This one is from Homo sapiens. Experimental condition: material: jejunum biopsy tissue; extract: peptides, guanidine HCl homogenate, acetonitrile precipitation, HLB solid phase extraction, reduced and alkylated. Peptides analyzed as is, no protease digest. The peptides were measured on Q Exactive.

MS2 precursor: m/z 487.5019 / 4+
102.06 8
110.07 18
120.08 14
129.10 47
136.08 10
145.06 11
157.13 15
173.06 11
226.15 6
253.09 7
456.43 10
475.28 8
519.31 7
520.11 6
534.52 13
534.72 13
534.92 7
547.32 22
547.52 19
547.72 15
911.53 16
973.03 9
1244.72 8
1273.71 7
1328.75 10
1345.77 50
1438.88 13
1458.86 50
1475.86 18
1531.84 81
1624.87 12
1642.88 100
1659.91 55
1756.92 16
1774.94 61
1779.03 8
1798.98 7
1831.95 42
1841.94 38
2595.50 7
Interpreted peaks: 1244.72 = y10+, 1345.77 = y11+, 1531.84 = y12+, 1659.91 = y13+, 1774.94 = y14+, 1831.95 = y15+, 173.06 = b2+, 129.10 = y1-H2O+, 226.15 = y2-H2O+, 1328.75 = y11-NH3+, 1642.88 = y13-NH3+, 1756.92 = y14-H2O+, 145.06 = a2+
Possible sequences: {"DGDQWTLSRKRLSC[Carbamidomethyl]PK": 0.90}
Mods: carbamidomethylation on C14; Bonds covered: 6 of 15; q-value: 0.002; Measured neutral mass: 1945.978 Da; Residues the ladder does not order: L7-K16